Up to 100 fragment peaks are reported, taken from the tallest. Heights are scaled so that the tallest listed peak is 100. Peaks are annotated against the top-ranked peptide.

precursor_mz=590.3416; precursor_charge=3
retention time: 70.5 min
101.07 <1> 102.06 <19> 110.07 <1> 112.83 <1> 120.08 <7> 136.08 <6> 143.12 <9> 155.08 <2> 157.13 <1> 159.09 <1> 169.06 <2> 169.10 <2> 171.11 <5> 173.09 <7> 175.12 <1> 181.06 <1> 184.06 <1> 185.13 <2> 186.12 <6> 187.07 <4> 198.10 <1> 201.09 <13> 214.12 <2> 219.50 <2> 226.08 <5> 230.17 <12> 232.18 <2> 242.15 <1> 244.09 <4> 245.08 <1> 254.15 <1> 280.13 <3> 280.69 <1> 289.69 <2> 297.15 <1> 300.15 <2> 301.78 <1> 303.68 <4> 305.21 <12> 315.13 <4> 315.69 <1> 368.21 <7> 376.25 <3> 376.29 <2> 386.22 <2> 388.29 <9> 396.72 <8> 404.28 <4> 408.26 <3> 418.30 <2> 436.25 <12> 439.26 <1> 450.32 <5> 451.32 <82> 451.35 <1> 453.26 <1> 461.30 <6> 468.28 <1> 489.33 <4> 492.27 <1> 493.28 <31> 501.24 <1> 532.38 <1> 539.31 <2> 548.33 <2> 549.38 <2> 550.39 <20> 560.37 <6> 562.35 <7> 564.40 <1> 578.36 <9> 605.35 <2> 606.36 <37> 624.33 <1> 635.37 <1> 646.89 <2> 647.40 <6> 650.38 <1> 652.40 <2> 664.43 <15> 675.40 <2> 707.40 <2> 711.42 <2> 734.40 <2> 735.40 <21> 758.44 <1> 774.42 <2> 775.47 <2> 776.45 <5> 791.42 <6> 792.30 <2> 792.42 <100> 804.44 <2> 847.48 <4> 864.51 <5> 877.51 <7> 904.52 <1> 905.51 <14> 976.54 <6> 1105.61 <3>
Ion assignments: 451.32 (y1 +K(tmtpro)), 550.39 (y2 +V), 664.43 (y3 +N), 864.51 (y5 +AE), 436.25 (b1 +(tmtpro)-M), 493.28 (b2 +G), 606.36 (b3 +I), 735.40 (b4 +E), 792.42 (b5 +G), 905.51 (b6 +I), 976.54 (b7 +A), 532.38 (y2-H2O), 647.40 (y3-NH3), 775.47 (y4-H2O), 776.45 (y4-NH3), 847.48 (y5-NH3), 774.42 (b5-H2O), 408.26 (a1), 578.36 (a3), 707.40 (a4), 877.51 (a6), 143.12 (int GI-CO), 157.13 (int IA-CO), 169.06 (int EG-H2O), 171.11 (int GI), 173.09 (int AE-CO), 185.13 (int IA), 186.12 (int NV-CO), 187.07 (int EG), 201.09 (int AE), 214.12 (int NV), 226.08 (int EN-H2O), 242.15 (int GIA), 244.09 (int EN), 300.15 (int GIE), 315.13 (int AEN), 102.06 (immonium E), 305.21 (cleaved tag)
Call: (tmtpro)-MGIEGIAENVK(tmtpro) [99%]
Mods: a TMTpro tag on the N-terminus and a TMTpro tag on K11
Chemical formula: C65[13C]14H135N15[15N]4O23S
Theoretical neutral mass: 1768.0050 Da
Precursor error: -1.1 ppm
Share of listed intensity explained: 74%
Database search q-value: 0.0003
Precursor neutral mass: 1768.003 Da
Order not fixed by the main ion series: none

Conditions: Material from Arabidopsis thaliana was analysed. Experimental condition: material: seedlings; medium: MS solid medium. The protease used was trypsin. The mass spectrometer used was Q Exactive HF, with HCD as the fragmentation method.